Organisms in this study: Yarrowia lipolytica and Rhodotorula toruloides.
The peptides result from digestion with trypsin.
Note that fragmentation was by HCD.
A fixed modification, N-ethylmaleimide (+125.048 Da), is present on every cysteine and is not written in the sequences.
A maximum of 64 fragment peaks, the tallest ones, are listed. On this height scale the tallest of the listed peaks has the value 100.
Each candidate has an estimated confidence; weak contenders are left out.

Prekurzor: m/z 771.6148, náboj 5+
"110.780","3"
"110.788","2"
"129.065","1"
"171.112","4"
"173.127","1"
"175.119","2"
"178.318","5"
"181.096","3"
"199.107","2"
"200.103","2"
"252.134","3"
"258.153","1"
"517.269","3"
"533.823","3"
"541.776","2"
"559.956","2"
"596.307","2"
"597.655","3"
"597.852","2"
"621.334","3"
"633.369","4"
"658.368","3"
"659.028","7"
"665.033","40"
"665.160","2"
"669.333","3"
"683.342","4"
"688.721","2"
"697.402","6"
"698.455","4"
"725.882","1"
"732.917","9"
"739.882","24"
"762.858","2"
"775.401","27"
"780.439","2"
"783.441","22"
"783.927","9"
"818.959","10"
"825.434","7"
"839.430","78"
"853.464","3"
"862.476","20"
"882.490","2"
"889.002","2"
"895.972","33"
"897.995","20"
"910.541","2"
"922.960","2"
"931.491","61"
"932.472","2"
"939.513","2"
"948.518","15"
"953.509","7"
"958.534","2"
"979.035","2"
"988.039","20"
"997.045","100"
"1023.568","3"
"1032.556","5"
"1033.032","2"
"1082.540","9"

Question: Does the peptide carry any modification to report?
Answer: No, none.

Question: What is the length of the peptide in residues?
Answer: Residue count: 36.

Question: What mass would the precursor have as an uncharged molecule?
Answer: The value is 3853.038 Da, the product of (m/z − 1.00728) and 5.

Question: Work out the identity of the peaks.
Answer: int. PT-CO 171.11; y1 175.12; int. PT-H2O 181.10; int. PT 199.11; int. AQ 200.10; b14+++ 517.27; y9++ 533.82; b10++ 541.78; b15+++ 559.96; b16+++ 597.66; y10++ 597.85; b17+++ 621.33; y11++ 633.37; y19+++ 665.03; b12++ 683.34; y12++ 697.40; y6 698.46; y13++ 732.92; b13++ 739.88; b14++ 775.40; y14++ 783.44; y15++ 818.96; b15++ 839.43; y16-H2O++ 853.46; y16++ 862.48; b16++ 895.97; y17++ 898.00; y8 910.54; b17++ 931.49; y18-H2O++ 939.51; y18++ 948.52; y19-H2O++ 988.04; y19++ 997.05; y20++ 1032.56; b10 1082.54

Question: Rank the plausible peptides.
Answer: RMTATEALAHPWLAQLAPTASATAQAQRPDLLPSLR [high]

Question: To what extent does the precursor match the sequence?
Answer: The error is -1.2 ppm relative to the theoretical m/z of 771.6157.

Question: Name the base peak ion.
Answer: That peak, m/z 997.045, is y19++: the last 19 residues (PTASATAQAQRPDLLPSLR), charge 2+.